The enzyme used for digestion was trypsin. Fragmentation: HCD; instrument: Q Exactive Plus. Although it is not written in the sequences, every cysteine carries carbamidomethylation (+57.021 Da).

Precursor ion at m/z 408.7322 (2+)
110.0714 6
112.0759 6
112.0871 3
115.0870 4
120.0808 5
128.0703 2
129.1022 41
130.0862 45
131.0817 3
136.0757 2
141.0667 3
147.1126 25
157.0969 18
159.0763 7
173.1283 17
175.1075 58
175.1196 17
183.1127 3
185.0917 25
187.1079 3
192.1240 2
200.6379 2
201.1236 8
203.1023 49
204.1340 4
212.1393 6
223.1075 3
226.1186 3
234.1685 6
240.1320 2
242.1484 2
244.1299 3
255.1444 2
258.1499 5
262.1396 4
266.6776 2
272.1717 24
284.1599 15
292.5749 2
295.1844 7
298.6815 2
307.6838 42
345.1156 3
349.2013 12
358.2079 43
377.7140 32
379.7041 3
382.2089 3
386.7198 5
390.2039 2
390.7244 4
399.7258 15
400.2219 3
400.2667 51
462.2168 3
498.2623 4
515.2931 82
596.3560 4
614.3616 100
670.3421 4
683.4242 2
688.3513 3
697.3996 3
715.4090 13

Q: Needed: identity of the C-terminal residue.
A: Arginine, written R.

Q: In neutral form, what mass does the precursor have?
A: It comes to 815.450 Da, via (m/z − 1.00728) × 2.

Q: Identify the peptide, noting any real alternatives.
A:
#1 TTVDKPR [0.99]

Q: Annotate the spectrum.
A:
* 175.1196 = y1 +R
* 272.1717 = y2 +P
* 400.2667 = y3 +K
* 515.2931 = y4 +D
* 258.1499 = y4^2
* 614.3616 = y5 +V
* 307.6838 = y5^2
* 715.4090 = y6 +T
* 358.2079 = y6^2
* 203.1023 = b2 +TT
* 255.1444 = y2-NH3
* 498.2623 = y4-NH3
* 596.3560 = y5-H2O
* 298.6815 = y5-H2O^2
* 697.3996 = y6-H2O
* 349.2013 = y6-H2O^2
* 185.0917 = b2-H2O
* 284.1599 = b3-H2O
* 175.1075 = a2
* 399.7258 = parent-H2O^2
* 400.2219 = parent-NH3^2
* 173.1283 = int. TV-CO
* 183.1127 = int. TV-H2O
* 201.1236 = int. TV
* 244.1299 = int. DK
* 112.0871 = imm. R-NH3

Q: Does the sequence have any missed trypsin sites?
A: No missed sites.

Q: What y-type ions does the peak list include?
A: y1, y2, y3, y4, y5 and y6.

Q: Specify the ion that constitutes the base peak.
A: The ion y5 gives the peak at m/z 614.3616; it corresponds to the last 5 residues (VDKPR), charge 1+.